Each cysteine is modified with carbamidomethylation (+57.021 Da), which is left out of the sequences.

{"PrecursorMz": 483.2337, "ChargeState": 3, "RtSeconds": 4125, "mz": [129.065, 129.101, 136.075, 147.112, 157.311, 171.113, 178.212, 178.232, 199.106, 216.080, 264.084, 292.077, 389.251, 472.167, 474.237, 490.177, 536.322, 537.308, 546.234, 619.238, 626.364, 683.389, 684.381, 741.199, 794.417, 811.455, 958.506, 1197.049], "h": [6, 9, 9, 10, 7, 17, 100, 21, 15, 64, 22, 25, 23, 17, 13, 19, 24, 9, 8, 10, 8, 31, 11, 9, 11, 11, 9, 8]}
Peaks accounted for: {"y1 +K": 147.112, "y2 +K[GG]": 389.251, "y3 +F": 536.322, "y4 +F": 683.389, "y5 +Q": 811.455, "y6 +F": 958.506, "b2 +CM": 292.077, "b4 +PT": 490.177, "y1-H2O": 129.101, "y5-NH3": 794.417, "b4-H2O": 472.167, "b5-H2O": 619.238, "a2": 264.084, "internal-PT-CO": 171.113, "internal-PT": 199.106, "internal-PTFQ": 474.237}
Sequence: CMPTFQFFK[GG]K
Est. probability: 99%
Other contenders: nothing close
Modified residues: a diglycine remnant of ubiquitin on K9
Formula: C67H98N16O16S2
Backbone bonds with an ion: 7 of 9
Species: Homo sapiens
Measured neutral mass: 1446.679 Da

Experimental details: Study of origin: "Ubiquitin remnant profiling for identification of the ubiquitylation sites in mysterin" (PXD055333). The material is from Homo sapiens. Conditions of this sample: strain: HEK293T; material: cells; genotype: mysterin wild type overexpression; extract: K-ε-GG ubiquitin remnant peptide enrichment. Proteins were subjected to digestion with trypsin. The peptide ions were fragmented by HCD; the mass spectrometer was Orbitrap Fusion Lumos.